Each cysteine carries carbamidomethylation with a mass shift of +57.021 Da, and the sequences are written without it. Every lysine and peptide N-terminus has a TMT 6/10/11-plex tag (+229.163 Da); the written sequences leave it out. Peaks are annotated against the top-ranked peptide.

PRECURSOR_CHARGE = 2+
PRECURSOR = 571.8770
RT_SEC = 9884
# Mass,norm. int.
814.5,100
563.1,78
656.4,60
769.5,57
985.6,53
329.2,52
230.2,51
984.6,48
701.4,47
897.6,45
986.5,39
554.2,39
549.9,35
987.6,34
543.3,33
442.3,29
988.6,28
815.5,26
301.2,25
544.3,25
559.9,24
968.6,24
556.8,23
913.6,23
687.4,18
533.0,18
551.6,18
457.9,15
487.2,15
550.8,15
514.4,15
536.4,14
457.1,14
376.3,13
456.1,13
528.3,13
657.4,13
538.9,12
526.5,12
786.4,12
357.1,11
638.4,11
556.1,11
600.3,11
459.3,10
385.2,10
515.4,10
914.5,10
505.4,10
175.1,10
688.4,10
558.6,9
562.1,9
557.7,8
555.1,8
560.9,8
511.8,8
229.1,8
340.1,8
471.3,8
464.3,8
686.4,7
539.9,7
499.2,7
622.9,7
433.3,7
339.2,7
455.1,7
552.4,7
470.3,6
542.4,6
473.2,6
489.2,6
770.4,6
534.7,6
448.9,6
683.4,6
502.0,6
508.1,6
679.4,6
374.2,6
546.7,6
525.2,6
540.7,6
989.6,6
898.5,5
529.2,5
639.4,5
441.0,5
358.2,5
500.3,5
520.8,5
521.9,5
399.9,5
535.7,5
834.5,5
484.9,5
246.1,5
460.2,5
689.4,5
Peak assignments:
y1: 175.1
y2-17: 229.1
y2: 246.1
a1: 301.2
b1: 329.2
y3-17: 357.1
y3: 374.2
b2: 442.3
y4-17: 470.3
y4: 487.2
b3-18: 525.2
b3: 543.3
parent-18(2+): 563.1
y5: 600.3
b4-18: 638.4
b4-18 isotope: 639.4
b4: 656.4
b4 isotope: 657.4
y6-18: 683.4
y6: 701.4
b5: 769.5
b5 isotope: 770.4
y7: 814.5
y7 isotope: 815.5
b6: 897.6
b6 isotope: 898.5
b7: 968.6
Suggested sequence: VLTLLQAR
Match probability: 99%
PTMs: only the fixed ones | Formula: C49[13C]4H96N13[15N]O13 | Cleavages seen: 7 of 7 | Order taken from the database: none

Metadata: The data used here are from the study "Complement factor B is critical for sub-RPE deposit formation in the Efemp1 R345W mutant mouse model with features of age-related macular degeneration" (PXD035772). In terms of species, the sample is from Mus musculus. The proteins underwent trypsin digestion. Run on Orbitrap Fusion Lumos, fragmented with CID. Low-resolution MS/MS; allow 0.5 m/z on fragment masses.